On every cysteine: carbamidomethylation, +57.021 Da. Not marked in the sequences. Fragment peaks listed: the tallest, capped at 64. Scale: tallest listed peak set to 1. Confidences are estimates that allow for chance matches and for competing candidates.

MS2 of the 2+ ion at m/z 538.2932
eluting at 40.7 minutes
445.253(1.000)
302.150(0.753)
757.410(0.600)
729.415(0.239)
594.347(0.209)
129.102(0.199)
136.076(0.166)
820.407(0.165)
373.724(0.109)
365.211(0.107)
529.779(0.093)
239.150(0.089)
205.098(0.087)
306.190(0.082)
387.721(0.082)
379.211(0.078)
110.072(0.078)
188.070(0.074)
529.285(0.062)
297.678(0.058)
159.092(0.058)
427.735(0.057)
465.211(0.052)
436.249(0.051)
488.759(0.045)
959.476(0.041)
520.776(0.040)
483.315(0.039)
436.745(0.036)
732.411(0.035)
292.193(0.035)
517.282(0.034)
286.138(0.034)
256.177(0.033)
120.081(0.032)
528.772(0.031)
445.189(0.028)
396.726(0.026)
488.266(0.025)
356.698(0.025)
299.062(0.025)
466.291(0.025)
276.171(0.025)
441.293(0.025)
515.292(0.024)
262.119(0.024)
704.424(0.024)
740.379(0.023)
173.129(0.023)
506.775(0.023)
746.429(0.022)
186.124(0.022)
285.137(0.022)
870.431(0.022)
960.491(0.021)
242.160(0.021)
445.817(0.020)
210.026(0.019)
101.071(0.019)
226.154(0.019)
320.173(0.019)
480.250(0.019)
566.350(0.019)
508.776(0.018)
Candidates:
- VRARQYPW (near certain, 99%)
Modifications: none; Precursor error: -0.4 ppm; Intensity explained: 53%; Backbone bonds with an ion: 6 of 7; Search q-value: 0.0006; Organism: Homo sapiens; Order taken from the database: A3-R4
Explained peaks:
445.253(1.000) ?
302.150(0.753) y2
757.410(0.600) b6-17
729.415(0.239) ?
594.347(0.209) b5-17
129.102(0.199) ?
136.076(0.166) immonium Y
820.407(0.165) y6
373.724(0.109) ?
365.211(0.107) ?
529.779(0.093) precursor-17^2
239.150(0.089) b2-17
205.098(0.087) y1
306.190(0.082) b5^2
387.721(0.082) b6^2
379.211(0.078) b6-17^2
110.072(0.078) ?
188.070(0.074) ?
529.285(0.062) precursor-18^2
297.678(0.058) b5-17^2
159.092(0.058) immonium W
427.735(0.057) b7-17^2
465.211(0.052) y3
436.249(0.051) b7^2
488.759(0.045) y7^2
959.476(0.041) y7-17
520.776(0.040) ?
483.315(0.039) b4
436.745(0.036) ?
732.411(0.035) ?
292.193(0.035) ?
517.282(0.034) ?
286.138(0.034) ?
256.177(0.033) b2
120.081(0.032) ?
528.772(0.031) ?
445.189(0.028) ?
396.726(0.026) ?
488.266(0.025) ?
356.698(0.025) ?
299.062(0.025) ?
466.291(0.025) b4-17
276.171(0.025) ?
441.293(0.025) ?
515.292(0.024) ?
262.119(0.024) ?
704.424(0.024) ?
740.379(0.023) ?
173.129(0.023) ?
506.775(0.023) ?
746.429(0.022) ?
186.124(0.022) ?
285.137(0.022) ?
870.431(0.022) ?
960.491(0.021) ?
242.160(0.021) b4^2
445.817(0.020) ?
210.026(0.019) ?
101.071(0.019) immonium Q
226.154(0.019) ?
320.173(0.019) ?
480.250(0.019) y7-17^2
566.350(0.019) ?
508.776(0.018) ?

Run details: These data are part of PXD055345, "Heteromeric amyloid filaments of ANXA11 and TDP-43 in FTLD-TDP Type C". Sample origin: Homo sapiens. Sample conditions: material: prefrontal cortex, sarkosyl-insoluble filament extract; clinical group: FTLD-TDP type C; extract: sarkosyl-insoluble, chymotrypsin digest; fraction: 4. Digestion of the proteins employed chymotrypsin. Acquisition: HCD on Q Exactive Plus.